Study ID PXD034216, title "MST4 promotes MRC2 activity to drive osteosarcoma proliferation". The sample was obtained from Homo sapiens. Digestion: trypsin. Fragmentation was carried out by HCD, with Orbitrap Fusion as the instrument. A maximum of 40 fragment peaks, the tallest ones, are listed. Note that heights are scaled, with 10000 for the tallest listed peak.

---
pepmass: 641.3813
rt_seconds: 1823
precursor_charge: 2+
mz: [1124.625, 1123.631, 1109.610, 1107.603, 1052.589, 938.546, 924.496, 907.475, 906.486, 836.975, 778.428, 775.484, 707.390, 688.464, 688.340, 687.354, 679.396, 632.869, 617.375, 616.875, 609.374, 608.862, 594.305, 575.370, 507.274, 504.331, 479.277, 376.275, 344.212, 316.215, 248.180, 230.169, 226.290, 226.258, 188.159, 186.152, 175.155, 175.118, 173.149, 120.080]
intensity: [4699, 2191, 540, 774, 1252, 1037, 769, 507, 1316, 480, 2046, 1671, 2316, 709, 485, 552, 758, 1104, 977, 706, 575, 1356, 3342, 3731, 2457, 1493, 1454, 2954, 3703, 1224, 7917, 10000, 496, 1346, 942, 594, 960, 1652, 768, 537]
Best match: [TMT6plex]-NYSIAQK[TMT6plex]
Probability correct: 99%
Molecular formula: C52[13C]8H98N12[15N]2O16
Matched intensity: 56%
Cleavages seen: 6 of 6
Precursor neutral mass: 1280.748 Da
Fragment matches:
cleaved tag 230.169
a1 316.215
b1 344.212
y1 376.275
a2 479.277
y2 504.331
b2 507.274
y3 575.370
b3 594.305
parent-NH3++ 632.869
a4 679.396
b4 707.390
y5 775.484
b5 778.428
b6 906.486
y6 938.546